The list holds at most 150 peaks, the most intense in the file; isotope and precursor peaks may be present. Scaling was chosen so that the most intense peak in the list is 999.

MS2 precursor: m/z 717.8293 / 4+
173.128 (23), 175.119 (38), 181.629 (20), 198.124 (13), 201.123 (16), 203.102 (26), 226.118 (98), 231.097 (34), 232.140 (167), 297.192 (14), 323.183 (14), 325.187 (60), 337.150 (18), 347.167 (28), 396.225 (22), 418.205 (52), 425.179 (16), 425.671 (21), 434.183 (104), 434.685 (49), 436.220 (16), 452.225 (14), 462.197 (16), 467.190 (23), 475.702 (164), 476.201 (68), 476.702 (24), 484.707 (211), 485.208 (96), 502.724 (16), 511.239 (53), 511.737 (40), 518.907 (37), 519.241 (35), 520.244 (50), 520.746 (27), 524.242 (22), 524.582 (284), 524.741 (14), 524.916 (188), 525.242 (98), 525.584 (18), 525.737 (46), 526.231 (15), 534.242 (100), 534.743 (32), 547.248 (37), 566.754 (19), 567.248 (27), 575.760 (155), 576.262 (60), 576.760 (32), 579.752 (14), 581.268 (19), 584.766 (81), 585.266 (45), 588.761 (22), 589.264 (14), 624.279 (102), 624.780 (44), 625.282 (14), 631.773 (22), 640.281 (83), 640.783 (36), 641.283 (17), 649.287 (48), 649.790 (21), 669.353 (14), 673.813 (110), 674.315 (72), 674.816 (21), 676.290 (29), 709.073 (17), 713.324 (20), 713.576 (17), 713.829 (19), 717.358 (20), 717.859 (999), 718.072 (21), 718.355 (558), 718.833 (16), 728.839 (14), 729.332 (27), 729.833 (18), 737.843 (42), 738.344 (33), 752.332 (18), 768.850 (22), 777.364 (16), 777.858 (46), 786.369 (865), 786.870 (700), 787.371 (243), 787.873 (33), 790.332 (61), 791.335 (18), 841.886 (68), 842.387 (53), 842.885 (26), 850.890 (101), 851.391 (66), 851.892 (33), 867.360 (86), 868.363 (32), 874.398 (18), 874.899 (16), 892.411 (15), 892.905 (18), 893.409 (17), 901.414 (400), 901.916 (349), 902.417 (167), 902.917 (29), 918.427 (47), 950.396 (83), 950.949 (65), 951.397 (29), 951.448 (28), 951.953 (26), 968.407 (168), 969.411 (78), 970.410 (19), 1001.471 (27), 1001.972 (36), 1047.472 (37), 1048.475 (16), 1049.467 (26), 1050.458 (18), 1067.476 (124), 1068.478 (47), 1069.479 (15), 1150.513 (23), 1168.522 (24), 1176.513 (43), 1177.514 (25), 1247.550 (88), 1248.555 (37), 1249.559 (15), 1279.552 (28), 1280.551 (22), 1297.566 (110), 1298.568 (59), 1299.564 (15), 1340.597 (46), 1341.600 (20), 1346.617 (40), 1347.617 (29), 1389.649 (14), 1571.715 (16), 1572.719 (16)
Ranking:
#1 KGHEENGDTVTEPQVAEEKNEEAN[+0.9840]GR: 0.99
Formula: C115H182N36O50
Precursor error: +2.6 ppm
Share of listed intensity explained: 77%
Backbone bonds with an ion: 22 of 25
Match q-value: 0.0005
Peak labels: internal TV-CO = 173.128, y1 = 175.119, internal PQ-CO = 198.124, internal TV = 201.123, internal TE-CO = 203.102, internal PQ = 226.118, internal TE = 231.097, y2 = 232.140, b3 = 323.183, internal PQV = 325.187, y3 = 347.167, internal PQVA = 396.225, y4 = 418.205, b8-H2O 2+ = 425.179, b8-NH3 2+ = 425.671, b8 2+ = 434.183, b8 2+ iso1 = 434.685, b4 = 452.225, b9-H2O 2+ = 475.702, b9-H2O 2+ iso1 = 476.201, b9-H2O 2+ iso2 = 476.702, b9 2+ = 484.707, b9 2+ iso1 = 485.208, y9 2+ = 524.242, y14 3+ = 524.582, y9 2+ iso1 = 524.741, y14 3+ iso1 = 524.916, b10 2+ = 534.242, b10 2+ iso1 = 534.743, y5 = 547.248, b11-H2O 2+ = 575.760, b11-H2O 2+ iso1 = 576.262, b11-H2O 2+ iso2 = 576.760, y10-H2O 2+ = 579.752, b5 = 581.268, b11 2+ = 584.766, b11 2+ iso1 = 585.266, y10 2+ = 588.761, y10 2+ iso1 = 589.264, y11 2+ = 624.279, y11 2+ iso1 = 624.780, y11 2+ iso2 = 625.282, b12-H2O 2+ = 640.281, b12-H2O 2+ iso1 = 640.783, b12-H2O 2+ iso2 = 641.283, b12 2+ = 649.287, b12 2+ iso1 = 649.790, y12 2+ = 673.813, y12 2+ iso1 = 674.315, y12 2+ iso2 = 674.816, y6 = 676.290, precursor-H2O 4+ = 713.324, precursor-NH3 4+ = 713.576, precursor-NH3 4+ iso1 = 713.829, y13-H2O 2+ = 728.839, y13-NH3 2+ = 729.332, y13-NH3 2+ iso1 = 729.833, y13 2+ = 737.843, y13 2+ iso1 = 738.344, b7 = 752.332, y14-H2O 2+ = 777.364, y14-NH3 2+ = 777.858, y14 2+ = 786.369, y14 2+ iso1 = 786.870, y14 2+ iso2 = 787.371, y14 2+ iso3 = 787.873, y7 = 790.332, y7 iso1 = 791.335, y15-H2O 2+ = 841.886, y15-H2O 2+ iso1 = 842.387, y15-H2O 2+ iso2 = 842.885, y15 2+ = 850.890, y15 2+ iso1 = 851.391, y15 2+ iso2 = 851.892, b8 = 867.360, b8 iso1 = 868.363, y16-H2O 2+ = 892.411, y16-NH3 2+ = 892.905, y16-NH3 2+ iso1 = 893.409, y16 2+ = 901.414, y16 2+ iso1 = 901.916, y16 2+ iso2 = 902.417, y16 2+ iso3 = 902.917, y8 = 918.427, b9-H2O = 950.396, y17 2+ = 950.949, b9-H2O iso1 = 951.397, y17 2+ iso1 = 951.448, y17 2+ iso2 = 951.953, b9 = 968.407, b9 iso1 = 969.411, b9 iso2 = 970.410, y18 2+ = 1001.471, y18 2+ iso1 = 1001.972, y9 = 1047.472, y9 iso1 = 1048.475, b10-H2O = 1049.467, b10 = 1067.476, b10 iso1 = 1068.478, b10 iso2 = 1069.479, b11-H2O = 1150.513, b11 = 1168.522, y10 = 1176.513, y10 iso1 = 1177.514, y11 = 1247.550, y11 iso1 = 1248.555, y11 iso2 = 1249.559, b12-H2O = 1279.552, b12-H2O iso1 = 1280.551, b12 = 1297.566, b12 iso1 = 1298.568, b12 iso2 = 1299.564, y12 = 1346.617, y12 iso1 = 1347.617

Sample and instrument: Organism(s): Cricetulus griseus. Sample conditions: strain: CHO-K1GS (non-antibody producing); material: cell pellet; medium: CD FortiCHO with 4 mM L-glutamine; treatment: cycloheximide before harvest; dose: 100 µg/ml for 5 min; time: 96 h (exponential phase). Digest: trypsin. Mass spectrometer: Orbitrap Eclipse. Fragmentation method: HCD.